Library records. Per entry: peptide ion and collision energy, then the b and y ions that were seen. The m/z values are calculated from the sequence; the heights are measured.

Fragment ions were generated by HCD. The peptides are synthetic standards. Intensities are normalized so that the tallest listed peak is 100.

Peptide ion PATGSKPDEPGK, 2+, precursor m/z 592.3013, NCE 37
#1 301.187	100% <y3>
#2 642.309	75% <y6>
#3 169.097	71% <b2>
#4 147.113	36% <y1>
#5 1015.505	35% <y10>
#6 204.134	30% <y2>
#7 914.458	22% <y9>
#8 1086.543	22% <y11>
#9 508.256	20% <y10++>
#10 543.775	16% <y11++>
#11 270.145	15% <b3>
#12 883.416	14% <b9>
#13 542.293	13% <b6>
#14 770.404	13% <y7>
#15 430.230	12% <y4>
#16 327.166	10% <b4>
#17 857.436	10% <y8>
#18 754.373	9% <b8>
#19 414.198	7% <b5>
#20 457.733	6% <y9++>
#21 545.257	5% <y5>

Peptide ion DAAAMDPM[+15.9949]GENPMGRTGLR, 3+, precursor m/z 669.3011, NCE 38
#1 187.071	100% <b2>
#2 258.108	83% <b3>
#3 716.345	60% <y13++>
#4 175.119	40% <y1>
#5 501.269	27% <y9++>
#6 594.301	21% <y11++>
#7 329.146	20% <b4>
#8 444.248	10% <y8++>
#9 288.203	4% <y2>
#10 887.488	4% <y8>
#11 446.272	4% <y4>

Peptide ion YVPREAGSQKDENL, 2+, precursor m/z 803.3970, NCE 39
#1 988.485	100% <b9>
#2 616.307	65% <b11++>
#3 1343.655	60% <y12>
#4 1116.580	51% <b10>
#5 263.139	48% <b2>
#6 1231.607	47% <b11>
#7 860.426	42% <b8>
#8 680.828	34% <b12++>
#9 773.394	24% <b7>
#10 645.336	20% <b5>
#11 246.145	18% <y2>
#12 716.373	17% <b6>
#13 618.309	16% <y5>
#14 672.331	16% <y12++>
#15 516.293	14% <b4>
#16 737.850	8% <b13++>
#17 1360.649	8% <b12>
#18 132.102	7% <y1>
#19 558.793	5% <b10++>

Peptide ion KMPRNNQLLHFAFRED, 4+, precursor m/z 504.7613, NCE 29
#1 586.301	100% <y14+++>
#2 629.981	44% <y15+++>
#3 637.294	25% <y5>
#4 784.362	21% <y6>
#5 461.214	14% <y7++>
#6 566.257	11% <y4>
#7 616.838	10% <b10++>
#8 134.045	9% <y1>
#9 548.308	9% <b9++>
#10 921.421	6% <y7>
#11 491.766	6% <b8++>
#12 411.561	4% <b10+++>
#13 392.685	4% <y6++>
#14 260.143	3% <b2>
#15 517.756	2% <y8++>
#16 435.224	2% <b7++>
#17 574.298	2% <y9++>
#18 628.333	2% <b15+++>
#19 484.263	2% <b12+++>
#20 690.372	1% <b11++>
#21 553.950	1% <y13+++>
#22 383.201	1% <y9+++>
#23 460.584	1% <b11+++>
#24 1095.609	1% <b9>
#25 419.188	1% <y3>

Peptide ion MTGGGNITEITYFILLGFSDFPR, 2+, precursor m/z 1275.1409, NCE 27
#1 1575.821	100% <y13>
#2 825.389	94% <y7>
#3 1051.557	78% <y9>
#4 1311.710	62% <y11>
#5 1918.995	58% <y16>
#6 1474.773	50% <y12>
#7 938.473	49% <y8>
#8 1688.905	42% <y14>
#9 1164.641	39% <y10>
#10 1817.947	31% <y15>
#11 419.240	19% <y3>
#12 768.367	18% <y6>
#13 631.287	16% <b7>
#14 621.299	16% <y5>
#15 861.377	13% <b9>
#16 518.203	8% <b6>
#17 272.172	8% <y2>
#18 974.461	8% <b10>
#19 1075.509	7% <b11>
#20 1238.572	6% <b12>
#21 1611.809	6% <b15>
#22 732.334	6% <b8>
#23 1385.641	5% <b13>

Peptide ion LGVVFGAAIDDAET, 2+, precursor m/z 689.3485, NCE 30
#1 270.181	100% <b3>
#2 120.066	83% <y1>
#3 715.414	47% <b8>
#4 369.250	25% <b4>
#5 1058.552	23% <b11>
#6 171.113	22% <b2>
#7 644.377	20% <b7>
#8 828.498	15% <b9>
#9 249.108	14% <y2>
#10 516.318	9% <b5>
#11 1129.589	9% <b12>
#12 943.525	8% <b10>
#13 1009.447	8% <y10>
#14 663.283	6% <y6>

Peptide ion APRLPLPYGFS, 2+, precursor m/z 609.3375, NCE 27
#1 648.419	100% <b6>
#2 483.282	54% <b9++>
#3 965.557	54% <b9>
#4 570.256	54% <y5>
#5 556.816	46% <b10++>
#6 908.535	31% <b8>
#7 253.118	22% <y2>
#8 373.240	20% <b7++>
#9 454.771	9% <b8++>
#10 438.282	7% <b4>
#11 310.140	5% <y3>
#12 780.393	3% <y7>
#13 325.198	3% <b3>
#14 573.819	3% <y10++>
#15 473.203	3% <y4>
#16 324.713	2% <b6++>
#17 745.472	2% <b7>
#18 535.335	2% <b5>
#19 1112.625	2% <b10>
#20 106.050	2% <y1>
#21 1049.578	2% <y9>
#22 683.340	1% <y6>
#23 893.477	1% <y8>
#24 169.097	1% <b2>
#25 268.171	1% <b5++>
#26 1146.631	1% <y10>

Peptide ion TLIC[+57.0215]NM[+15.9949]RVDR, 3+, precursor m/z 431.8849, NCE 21
#1 540.258	100% <y8++>
#2 483.716	21% <y7++>
#3 215.139	18% <b2>
#4 596.800	8% <y9++>
#5 175.119	2% <y1>
#6 403.701	2% <y6++>
#7 328.223	1% <b3>